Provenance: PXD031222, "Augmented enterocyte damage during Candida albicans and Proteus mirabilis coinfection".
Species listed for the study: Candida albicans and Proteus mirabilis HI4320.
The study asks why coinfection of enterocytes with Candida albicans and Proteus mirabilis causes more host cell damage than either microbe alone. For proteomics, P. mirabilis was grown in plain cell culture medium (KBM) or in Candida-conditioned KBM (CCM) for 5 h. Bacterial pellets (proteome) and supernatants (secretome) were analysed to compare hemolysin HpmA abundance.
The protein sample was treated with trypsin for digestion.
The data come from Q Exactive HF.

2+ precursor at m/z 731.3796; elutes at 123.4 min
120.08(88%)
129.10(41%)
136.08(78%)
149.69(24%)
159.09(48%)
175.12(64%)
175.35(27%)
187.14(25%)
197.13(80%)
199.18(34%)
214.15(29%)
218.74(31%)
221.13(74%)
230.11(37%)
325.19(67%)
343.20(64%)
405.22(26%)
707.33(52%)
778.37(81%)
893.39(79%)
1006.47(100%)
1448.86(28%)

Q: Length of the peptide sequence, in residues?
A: Residue count: 13.

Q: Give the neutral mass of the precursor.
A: 1460.745 Da, the result of (m/z minus 1.00728) times 2.

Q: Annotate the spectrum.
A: y1 +R = 175.12, y3 +VM = 405.22, y6 +GMN = 707.33, y7 +A = 778.37, y8 +D = 893.39, y9 +L = 1006.47, b3 +LTQ = 343.20, b2-H2O = 197.13, b3-H2O = 325.19, a2 = 187.14, int. TQ = 230.11

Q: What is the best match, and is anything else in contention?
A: LTQLLDAGMNVMR
Confidence: 0.99